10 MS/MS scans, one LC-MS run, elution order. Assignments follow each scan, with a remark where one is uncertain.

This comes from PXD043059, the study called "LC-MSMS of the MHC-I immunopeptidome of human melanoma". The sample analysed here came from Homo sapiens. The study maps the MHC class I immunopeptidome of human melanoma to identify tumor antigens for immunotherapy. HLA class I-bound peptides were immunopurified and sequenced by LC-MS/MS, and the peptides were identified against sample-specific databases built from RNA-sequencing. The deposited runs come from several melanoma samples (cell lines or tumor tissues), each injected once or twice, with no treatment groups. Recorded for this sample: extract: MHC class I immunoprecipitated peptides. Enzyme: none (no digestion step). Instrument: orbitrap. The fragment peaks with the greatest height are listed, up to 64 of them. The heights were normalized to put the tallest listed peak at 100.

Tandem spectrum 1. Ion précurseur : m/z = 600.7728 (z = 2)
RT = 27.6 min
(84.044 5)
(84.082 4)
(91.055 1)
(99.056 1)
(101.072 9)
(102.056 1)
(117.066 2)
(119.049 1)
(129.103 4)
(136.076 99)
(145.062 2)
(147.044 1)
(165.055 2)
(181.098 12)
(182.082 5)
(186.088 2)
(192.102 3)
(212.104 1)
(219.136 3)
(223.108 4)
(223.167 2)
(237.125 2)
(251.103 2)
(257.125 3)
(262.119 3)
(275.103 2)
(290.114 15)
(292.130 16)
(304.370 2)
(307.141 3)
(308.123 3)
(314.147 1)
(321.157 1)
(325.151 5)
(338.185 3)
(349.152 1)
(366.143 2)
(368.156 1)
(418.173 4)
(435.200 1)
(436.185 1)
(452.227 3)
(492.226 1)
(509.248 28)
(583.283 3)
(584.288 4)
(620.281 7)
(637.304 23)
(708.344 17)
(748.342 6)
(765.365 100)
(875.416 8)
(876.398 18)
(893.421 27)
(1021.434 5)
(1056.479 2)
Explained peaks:
  182.08 y1
  338.19 y2
  452.23 y3
  509.25 y4
  637.30 y5
  708.34 y6
  765.37 y7
  893.42 y8
  1056.48 y9
  145.06 b2
  308.12 b3
  436.19 b4
  321.16 y2-NH3
  435.20 y3-NH3
  492.23 y4-NH3
  620.28 y5-NH3
  748.34 y7-NH3
  876.40 y8-NH3
  290.11 b3-H2O
  418.17 b4-H2O
  117.07 a2
  186.09 internal QG
  223.11 internal SY-CO
  251.10 internal SY
  257.13 internal QGA
  292.13 internal YQ
  314.15 internal GAQG
  349.15 internal YQG
  84.04 imm. Q-NH3
  101.07 imm. Q
  136.08 imm. Y
Proposed peptides:
1. GSYQGAQGNRY | secure
Modified residues: none | Precursor error: -0.8 ppm | Matched intensity: 85% | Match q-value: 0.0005

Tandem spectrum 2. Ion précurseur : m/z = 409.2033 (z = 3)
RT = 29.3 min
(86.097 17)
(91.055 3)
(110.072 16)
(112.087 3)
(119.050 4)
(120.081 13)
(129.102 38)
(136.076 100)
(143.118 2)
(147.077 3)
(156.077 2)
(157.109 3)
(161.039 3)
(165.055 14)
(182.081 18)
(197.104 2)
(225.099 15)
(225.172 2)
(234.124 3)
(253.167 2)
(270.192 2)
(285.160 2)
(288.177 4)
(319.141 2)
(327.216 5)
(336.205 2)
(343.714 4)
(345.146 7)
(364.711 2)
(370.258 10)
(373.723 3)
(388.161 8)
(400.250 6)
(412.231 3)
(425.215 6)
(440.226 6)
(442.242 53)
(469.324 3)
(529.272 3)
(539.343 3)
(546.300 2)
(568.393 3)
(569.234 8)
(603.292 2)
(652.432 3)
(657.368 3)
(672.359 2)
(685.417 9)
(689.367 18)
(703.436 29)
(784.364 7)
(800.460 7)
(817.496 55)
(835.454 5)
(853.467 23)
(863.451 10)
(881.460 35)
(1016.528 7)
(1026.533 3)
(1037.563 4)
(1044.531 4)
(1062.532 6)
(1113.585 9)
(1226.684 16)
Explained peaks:
  182.08 y1
  345.15 y2
  569.23 y4
  784.36 y6
  270.19 b2
  327.22 b3
  442.24 b4
  529.27 b5
  657.37 b6
  881.46 b8
  1044.53 b9
  253.17 b2-NH3
  425.22 b4-NH3
  863.45 b8-H2O
  853.47 a8
  1016.53 a9
  197.10 internal SH-CO
  225.10 internal SH
  388.16 internal SHY
  440.23 internal SKSH
  86.10 imm. L/I
  110.07 imm. H
  112.09 imm. R-NH3
  136.08 imm. Y
Proposed peptides:
1. RLGDSKSHYY | secure
Modified residues: none | Precursor error: -0.5 ppm | Matched intensity: 54% | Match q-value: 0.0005

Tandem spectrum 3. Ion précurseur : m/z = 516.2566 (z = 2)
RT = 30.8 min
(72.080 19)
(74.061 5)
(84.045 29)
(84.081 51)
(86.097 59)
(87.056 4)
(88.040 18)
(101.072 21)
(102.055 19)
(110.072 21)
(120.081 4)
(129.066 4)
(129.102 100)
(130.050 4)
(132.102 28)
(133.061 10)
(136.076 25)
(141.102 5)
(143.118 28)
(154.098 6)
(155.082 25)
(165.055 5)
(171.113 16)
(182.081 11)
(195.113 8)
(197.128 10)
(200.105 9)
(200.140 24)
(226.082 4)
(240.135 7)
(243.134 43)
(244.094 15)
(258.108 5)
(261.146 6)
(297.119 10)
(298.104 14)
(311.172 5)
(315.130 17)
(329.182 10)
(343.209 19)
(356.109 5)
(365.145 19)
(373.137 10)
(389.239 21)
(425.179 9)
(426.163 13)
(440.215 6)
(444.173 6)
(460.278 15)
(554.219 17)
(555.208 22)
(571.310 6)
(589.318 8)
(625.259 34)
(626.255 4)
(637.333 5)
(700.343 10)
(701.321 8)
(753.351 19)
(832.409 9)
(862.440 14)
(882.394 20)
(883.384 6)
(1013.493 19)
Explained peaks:
  132.10 y1
  261.15 y2
  389.24 y3
  460.28 y4
  589.32 y5
  832.41 y7
  200.11 b2
  315.13 b3
  243.13 y2-H2O
  571.31 y5-H2O
  297.12 b3-H2O
  298.10 b3-NH3
  425.18 b4-H2O
  426.16 b4-NH3
  554.22 b5-H2O
  555.21 b5-NH3
  625.26 b6-H2O
  753.35 b7-H2O
  882.39 b8-H2O
  883.38 b8-NH3
  101.07 a1
  200.14 internal AK
  244.09 internal DQ
  258.11 internal QE
  311.17 internal EAK-H2O
  329.18 internal EAK
  373.14 internal DQE
  444.17 internal ADQE
  84.05 imm. E-H2O
  84.08 imm. K-NH3
  86.10 imm. L/I
  88.04 imm. D
  102.06 imm. E
Proposed peptides:
1. QADQEAKEL | secure
Modified residues: none | Precursor error: +5.4 ppm | Matched intensity: 58% | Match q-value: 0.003

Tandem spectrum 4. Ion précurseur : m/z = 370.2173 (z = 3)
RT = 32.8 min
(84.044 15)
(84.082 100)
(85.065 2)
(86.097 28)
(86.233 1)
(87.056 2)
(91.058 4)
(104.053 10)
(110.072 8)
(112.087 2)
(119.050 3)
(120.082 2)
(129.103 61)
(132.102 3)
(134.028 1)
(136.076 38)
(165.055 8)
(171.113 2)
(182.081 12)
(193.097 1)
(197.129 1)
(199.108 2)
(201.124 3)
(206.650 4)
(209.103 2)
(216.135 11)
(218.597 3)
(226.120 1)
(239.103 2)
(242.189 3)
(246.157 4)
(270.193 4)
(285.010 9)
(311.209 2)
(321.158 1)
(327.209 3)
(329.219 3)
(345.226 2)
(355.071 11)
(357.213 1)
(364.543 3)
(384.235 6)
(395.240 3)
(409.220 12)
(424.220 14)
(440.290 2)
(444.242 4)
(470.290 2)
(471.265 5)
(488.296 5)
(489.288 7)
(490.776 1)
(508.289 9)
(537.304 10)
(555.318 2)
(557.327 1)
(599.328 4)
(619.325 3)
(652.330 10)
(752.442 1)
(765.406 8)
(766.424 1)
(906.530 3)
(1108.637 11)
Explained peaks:
  182.08 y1
  239.10 y2
  424.22 y4
  537.30 y5
  652.33 y6
  490.78 y9(2+)
  216.14 b2
  199.11 b2-NH3
  440.29 b4-NH3
  555.32 b5-NH3
  364.54 precursor-NH3(3+)
  1108.64 precursor
  311.21 internal SKI-H2O
  329.22 internal SKI
  357.21 internal KID
  444.24 internal SKID
  84.08 imm. K-NH3
  86.10 imm. L/I
  136.08 imm. Y
Proposed peptides:
1. KSKIDIKGGY | secure
Modified residues: none | Precursor error: +1.1 ppm | Matched intensity: 51% | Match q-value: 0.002

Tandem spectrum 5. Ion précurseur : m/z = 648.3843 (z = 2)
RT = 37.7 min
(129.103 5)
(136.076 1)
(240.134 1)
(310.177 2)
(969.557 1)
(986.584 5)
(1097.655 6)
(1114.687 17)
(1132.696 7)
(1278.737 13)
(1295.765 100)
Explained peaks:
  310.18 y2
  986.58 b8
  1114.69 b9
  969.56 b8-NH3
  1097.66 b9-NH3
  1295.77 precursor
  136.08 imm. Y
Proposed peptides:
1. RVRLKGFEKY | uncertain

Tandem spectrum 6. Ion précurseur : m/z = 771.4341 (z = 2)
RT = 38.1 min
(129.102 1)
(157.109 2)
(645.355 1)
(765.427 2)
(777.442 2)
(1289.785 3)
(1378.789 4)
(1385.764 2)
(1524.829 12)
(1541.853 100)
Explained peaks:
  765.43 y6
  1385.76 y11
  777.44 b6
  1541.85 precursor
Proposed peptides:
1. RQLLHEKIRDAY | uncertain

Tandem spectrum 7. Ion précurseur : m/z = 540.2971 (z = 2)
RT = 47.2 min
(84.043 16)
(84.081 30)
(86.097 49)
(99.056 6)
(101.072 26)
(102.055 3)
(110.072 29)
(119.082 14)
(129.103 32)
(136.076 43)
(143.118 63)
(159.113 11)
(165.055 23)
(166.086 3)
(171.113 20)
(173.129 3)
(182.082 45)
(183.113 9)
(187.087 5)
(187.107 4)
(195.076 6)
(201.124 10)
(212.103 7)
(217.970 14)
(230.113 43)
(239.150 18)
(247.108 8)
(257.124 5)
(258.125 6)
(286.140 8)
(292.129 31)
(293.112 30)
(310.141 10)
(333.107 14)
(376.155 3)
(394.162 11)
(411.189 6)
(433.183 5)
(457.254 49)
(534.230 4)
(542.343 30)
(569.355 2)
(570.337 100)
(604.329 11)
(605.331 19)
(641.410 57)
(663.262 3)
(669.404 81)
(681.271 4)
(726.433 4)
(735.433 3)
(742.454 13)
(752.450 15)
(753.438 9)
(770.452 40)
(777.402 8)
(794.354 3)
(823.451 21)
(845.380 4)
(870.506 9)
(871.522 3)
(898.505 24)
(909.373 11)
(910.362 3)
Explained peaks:
  182.08 y1
  310.14 y2
  411.19 y3
  457.25 b4
  570.34 b5
  669.40 b6
  770.45 b7
  898.51 b8
  292.13 y2-H2O
  293.11 y2-NH3
  394.16 y3-NH3
  605.33 y5-H2O
  752.45 b7-H2O
  542.34 a5
  641.41 a6
  742.45 a7
  173.13 internal VT-CO
  183.11 internal VT-H2O
  201.12 internal VT
  212.10 internal TQ-H2O
  230.11 internal TQ
  86.10 imm. L/I
  101.07 imm. Q
  136.08 imm. Y
Proposed peptides:
1. RTAQIVTQY | secure
Modified residues: none | Precursor error: +2.3 ppm | Matched intensity: 63% | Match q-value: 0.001

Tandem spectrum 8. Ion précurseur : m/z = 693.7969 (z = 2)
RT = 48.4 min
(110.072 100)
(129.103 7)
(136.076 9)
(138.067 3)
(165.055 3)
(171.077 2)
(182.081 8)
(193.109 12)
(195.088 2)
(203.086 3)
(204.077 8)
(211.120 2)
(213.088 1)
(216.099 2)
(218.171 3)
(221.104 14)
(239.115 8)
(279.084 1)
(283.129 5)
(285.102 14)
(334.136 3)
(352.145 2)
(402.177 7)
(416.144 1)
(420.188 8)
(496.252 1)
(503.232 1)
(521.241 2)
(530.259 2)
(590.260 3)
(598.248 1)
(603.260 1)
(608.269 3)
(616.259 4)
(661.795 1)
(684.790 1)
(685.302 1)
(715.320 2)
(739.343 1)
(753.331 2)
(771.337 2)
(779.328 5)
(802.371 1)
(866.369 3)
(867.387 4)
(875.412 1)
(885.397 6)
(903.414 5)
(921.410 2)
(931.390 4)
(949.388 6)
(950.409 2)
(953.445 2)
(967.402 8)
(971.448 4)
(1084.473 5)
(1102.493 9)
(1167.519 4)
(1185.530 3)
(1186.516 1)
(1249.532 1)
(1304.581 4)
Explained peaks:
  182.08 y1
  283.13 y2
  420.19 y3
  521.24 y4
  608.27 y5
  771.34 y6
  971.45 y8
  1102.49 y9
  1249.53 y10
  285.10 b2
  416.14 b3
  616.26 b5
  779.33 b6
  866.37 b7
  967.40 b8
  603.26 b10(2+)
  402.18 y3-H2O
  503.23 y4-H2O
  590.26 y5-H2O
  753.33 y6-H2O
  953.45 y8-H2O
  1084.47 y9-H2O
  1185.53 y10-CH4SO
  221.10 b2-CH4SO
  352.15 b3-CH4SO
  598.25 b5-H2O
  949.39 b8-H2O
  661.80 precursor-CH4SO(2+)
  684.79 precursor-H2O(2+)
  211.12 internal TH-CO
  239.12 internal TH
  279.08 internal M[Oxidation]M
  110.07 imm. H
  136.08 imm. Y
Proposed peptides:
1. HM[Oxidation]MSLYSTHTY | secure
Modified residues: oxidation on M2 | Precursor error: +3.5 ppm | Matched intensity: 74% | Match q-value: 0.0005

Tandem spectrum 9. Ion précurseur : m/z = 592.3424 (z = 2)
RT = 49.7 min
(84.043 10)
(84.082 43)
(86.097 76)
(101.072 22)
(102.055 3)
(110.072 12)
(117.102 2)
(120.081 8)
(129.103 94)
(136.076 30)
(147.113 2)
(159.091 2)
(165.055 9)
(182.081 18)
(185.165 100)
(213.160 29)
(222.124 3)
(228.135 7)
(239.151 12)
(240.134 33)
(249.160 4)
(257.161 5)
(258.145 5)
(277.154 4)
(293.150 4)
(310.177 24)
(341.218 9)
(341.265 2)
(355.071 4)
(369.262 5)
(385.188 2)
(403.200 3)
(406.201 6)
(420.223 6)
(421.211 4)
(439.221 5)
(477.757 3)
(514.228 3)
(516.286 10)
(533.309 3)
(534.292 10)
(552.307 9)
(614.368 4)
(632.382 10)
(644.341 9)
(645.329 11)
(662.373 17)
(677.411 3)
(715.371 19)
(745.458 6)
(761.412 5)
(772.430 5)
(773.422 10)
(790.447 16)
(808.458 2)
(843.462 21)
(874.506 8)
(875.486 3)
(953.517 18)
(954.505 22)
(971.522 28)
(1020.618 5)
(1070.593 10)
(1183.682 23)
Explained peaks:
  182.08 y1
  310.18 y2
  439.22 y3
  552.31 y4
  715.37 y5
  843.46 y6
  971.52 y7
  1070.59 y8
  213.16 b2
  341.22 b3
  632.38 b5
  745.46 b6
  874.51 b7
  293.15 y2-NH3
  421.21 y3-H2O
  534.29 y4-H2O
  953.52 y7-H2O
  954.51 y7-NH3
  477.76 y7-NH3(2+)
  614.37 b5-H2O
  185.17 a2
  1183.68 precursor
  228.14 internal VQ
  240.13 internal EK-H2O
  249.16 internal YL-CO
  257.16 internal QK
  258.15 internal EK
  277.15 internal YL
  406.20 internal YLE
  420.22 internal QKY
  533.31 internal QKYL
  84.04 imm. E-H2O
  84.08 imm. K-NH3
  86.10 imm. L/I
  101.07 imm. Q
  102.06 imm. E
  136.08 imm. Y
Proposed peptides:
1. LVQKYLEKY | secure
Modified residues: none | Precursor error: +4.5 ppm | Matched intensity: 71% | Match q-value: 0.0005

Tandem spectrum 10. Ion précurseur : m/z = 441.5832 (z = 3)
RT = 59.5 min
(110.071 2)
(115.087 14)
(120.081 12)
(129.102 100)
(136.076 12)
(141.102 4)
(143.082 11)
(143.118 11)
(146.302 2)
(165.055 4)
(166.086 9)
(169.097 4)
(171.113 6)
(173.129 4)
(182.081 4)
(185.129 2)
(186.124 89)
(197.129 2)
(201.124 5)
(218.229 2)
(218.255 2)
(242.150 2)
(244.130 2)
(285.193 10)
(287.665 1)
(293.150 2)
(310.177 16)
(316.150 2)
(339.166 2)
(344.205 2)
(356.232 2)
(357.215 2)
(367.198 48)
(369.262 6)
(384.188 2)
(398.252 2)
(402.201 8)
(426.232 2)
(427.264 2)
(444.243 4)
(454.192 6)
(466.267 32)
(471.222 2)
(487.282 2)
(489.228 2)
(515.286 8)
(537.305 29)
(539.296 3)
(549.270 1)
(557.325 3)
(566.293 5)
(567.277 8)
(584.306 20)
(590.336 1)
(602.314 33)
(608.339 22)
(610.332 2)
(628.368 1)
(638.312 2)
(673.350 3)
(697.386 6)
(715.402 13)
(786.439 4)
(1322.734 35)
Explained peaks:
  182.08 y1
  310.18 y2
  367.20 y3
  466.27 y4
  537.31 y5
  608.34 y6
  402.20 b4
  515.29 b5
  602.31 b6
  715.40 b7
  786.44 b8
  293.15 y2-NH3
  384.19 b4-H2O
  584.31 b6-H2O
  697.39 b7-H2O
  1322.73 precursor
  242.15 internal AAV
  285.19 internal VGK
  316.15 internal DLS
  356.23 internal AVGK
  357.22 internal KDL
  444.24 internal KDLS
  136.08 imm. Y
Proposed peptides:
1. GTKDLSIAAVGKY | secure
Modified residues: none | Precursor error: +2.7 ppm | Matched intensity: 48% | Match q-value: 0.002